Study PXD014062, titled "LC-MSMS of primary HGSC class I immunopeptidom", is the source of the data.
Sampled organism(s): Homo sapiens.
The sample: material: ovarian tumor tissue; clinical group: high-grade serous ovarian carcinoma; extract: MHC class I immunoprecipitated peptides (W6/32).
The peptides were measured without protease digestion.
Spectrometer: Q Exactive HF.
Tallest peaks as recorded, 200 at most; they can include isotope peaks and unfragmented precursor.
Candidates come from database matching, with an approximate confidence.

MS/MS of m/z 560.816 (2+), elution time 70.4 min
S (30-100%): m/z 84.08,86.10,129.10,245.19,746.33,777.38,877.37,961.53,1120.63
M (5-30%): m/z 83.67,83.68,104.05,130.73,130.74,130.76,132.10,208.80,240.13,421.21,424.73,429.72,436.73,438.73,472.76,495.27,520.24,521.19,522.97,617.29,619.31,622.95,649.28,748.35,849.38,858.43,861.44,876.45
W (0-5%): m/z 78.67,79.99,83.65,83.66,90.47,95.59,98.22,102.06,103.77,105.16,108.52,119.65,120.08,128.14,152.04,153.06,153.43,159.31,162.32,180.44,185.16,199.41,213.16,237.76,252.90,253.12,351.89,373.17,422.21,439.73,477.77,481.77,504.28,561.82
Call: KEDFEKVIL (prob. 0.99)
Modifications: none
Matched intensity: 45%
Bond coverage: 6 of 8
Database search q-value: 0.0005
Protein: Bifunctional glutamate/proline--tRNA ligase (EPRS1, P07814)
Position in protein: 245-253
Measured neutral mass: 1119.617 Da
Marked peaks: 86.10 is Imm-L/I, 84.08 is Imm-K-NH3, 1120.63 is p, 777.38 is b6, 245.19 is y2, 876.45 is b7, 649.28 is b5, 858.43 is b7-H2O, 132.10 is y1, 438.73 is b7^2+, 429.72 is b7-H2O^2+, 495.27 is b8^2+, 520.24 is b4, 521.19 is internal EDFE, 240.13 is b2-H2O, 102.06 is Imm-E, 373.17 is b3, 120.08 is Imm-F